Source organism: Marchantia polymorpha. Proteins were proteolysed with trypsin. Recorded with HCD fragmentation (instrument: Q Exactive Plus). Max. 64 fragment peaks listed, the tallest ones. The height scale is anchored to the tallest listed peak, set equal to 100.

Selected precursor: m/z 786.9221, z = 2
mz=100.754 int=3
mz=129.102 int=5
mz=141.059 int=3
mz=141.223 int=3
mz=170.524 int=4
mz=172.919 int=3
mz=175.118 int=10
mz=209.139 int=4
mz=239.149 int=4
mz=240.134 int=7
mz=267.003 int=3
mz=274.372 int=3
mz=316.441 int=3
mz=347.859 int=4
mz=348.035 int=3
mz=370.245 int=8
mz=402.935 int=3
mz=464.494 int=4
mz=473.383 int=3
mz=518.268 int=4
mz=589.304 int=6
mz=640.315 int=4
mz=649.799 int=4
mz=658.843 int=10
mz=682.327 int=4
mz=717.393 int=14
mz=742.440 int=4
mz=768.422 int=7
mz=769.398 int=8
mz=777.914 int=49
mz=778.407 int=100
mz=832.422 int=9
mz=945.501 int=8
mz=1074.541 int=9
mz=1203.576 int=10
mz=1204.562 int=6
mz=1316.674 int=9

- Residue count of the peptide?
  14 residues.

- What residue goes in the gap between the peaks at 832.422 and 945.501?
  A difference of 113.079 is observed; it matches leucine or isoleucine (L/I), residue mass 113.084.

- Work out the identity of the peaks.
  - 175.118: y(1) +R
- 518.268: y(5)
- 589.304: y(6) +A
- 717.393: y(7) +K
- 832.422: y(8) +D
- 945.501: y(9) +L
- 1074.541: y(10) +E
- 1203.576: y(11) +E
- 1316.674: y(12) +L
- 658.843: y(12)^2
- 370.245: b(3) +QKL
- 239.149: b(2)-H2O
- 240.134: b(2)-NH3
- 777.914: prec-H2O^2
- 778.407: prec-NH3^2

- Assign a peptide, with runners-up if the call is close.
  QKLEELDKANAASR (99%)

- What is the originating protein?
  t-SNARE coiled-coil homology domain-containing protein (Mp_6g00050, A0AAF6BLX3), residues 102 to 115 (shared; other genes: 1).

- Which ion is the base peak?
  What appears at m/z 778.407 is prec-NH3^2, namely the whole peptide after loss of ammonia.

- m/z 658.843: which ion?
  m/z: 658.843 | Ion: y(12)^2 | Description: the last 12 residues (LEELDKANAASR), charge 2+